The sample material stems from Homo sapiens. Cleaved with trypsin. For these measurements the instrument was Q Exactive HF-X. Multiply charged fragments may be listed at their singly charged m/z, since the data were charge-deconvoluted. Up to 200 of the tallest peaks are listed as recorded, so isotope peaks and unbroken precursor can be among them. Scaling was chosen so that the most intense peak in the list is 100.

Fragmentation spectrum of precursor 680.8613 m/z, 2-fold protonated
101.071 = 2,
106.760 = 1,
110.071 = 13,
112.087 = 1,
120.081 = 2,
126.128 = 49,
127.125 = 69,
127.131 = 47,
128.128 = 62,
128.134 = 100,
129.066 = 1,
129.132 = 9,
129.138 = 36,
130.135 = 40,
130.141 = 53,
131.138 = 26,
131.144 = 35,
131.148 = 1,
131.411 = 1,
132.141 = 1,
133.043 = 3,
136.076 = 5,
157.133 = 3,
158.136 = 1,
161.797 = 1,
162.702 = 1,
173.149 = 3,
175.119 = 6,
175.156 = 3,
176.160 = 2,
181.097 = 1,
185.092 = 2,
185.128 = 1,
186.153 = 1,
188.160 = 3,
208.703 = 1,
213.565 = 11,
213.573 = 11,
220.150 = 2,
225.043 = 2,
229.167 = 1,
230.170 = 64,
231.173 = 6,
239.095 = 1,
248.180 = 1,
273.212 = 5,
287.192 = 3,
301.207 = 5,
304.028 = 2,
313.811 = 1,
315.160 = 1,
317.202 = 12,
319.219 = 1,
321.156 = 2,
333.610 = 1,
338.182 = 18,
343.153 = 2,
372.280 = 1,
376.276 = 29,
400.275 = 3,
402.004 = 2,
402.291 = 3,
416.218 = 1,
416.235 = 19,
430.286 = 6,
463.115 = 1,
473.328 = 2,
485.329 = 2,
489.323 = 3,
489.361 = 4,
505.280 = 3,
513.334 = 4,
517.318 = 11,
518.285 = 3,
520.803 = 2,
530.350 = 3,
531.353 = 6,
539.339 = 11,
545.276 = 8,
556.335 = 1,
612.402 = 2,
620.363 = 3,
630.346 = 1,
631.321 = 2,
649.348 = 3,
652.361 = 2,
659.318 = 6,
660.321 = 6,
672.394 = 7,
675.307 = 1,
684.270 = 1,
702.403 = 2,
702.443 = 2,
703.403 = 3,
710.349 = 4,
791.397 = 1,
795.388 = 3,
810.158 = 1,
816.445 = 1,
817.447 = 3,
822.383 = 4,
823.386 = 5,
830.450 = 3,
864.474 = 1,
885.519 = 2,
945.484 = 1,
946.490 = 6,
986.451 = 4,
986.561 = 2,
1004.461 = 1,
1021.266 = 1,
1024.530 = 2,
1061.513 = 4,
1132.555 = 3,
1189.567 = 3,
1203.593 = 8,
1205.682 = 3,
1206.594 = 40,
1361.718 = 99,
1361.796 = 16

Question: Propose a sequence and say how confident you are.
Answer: [TMT6plex]-ADENYYK[TMT6plex] (prob. 99%)

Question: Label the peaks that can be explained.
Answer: reporter at 128.134; reporter at 127.125; whole tag at 230.170; reporter at 128.128; reporter at 130.141; reporter at 126.128; reporter at 127.131; reporter at 130.135; reporter at 129.138; reporter at 131.144; y1 at 376.276; reporter at 131.138; b2 at 416.235; y2 at 539.339; reporter at 129.132; b3 at 545.276; b4 at 659.318; whole tag iso1 at 231.173; imm. Y at 136.076; a1 at 273.212; b1 at 301.207; b5 at 822.383; y3 at 702.403; a4 at 631.321; y5 at 945.484; y4 at 816.445; reporter at 131.148

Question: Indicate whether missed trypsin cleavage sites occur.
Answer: Count: 0.

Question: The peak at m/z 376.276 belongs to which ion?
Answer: m/z 376.276 = y1; the last residue (K), charge 1+.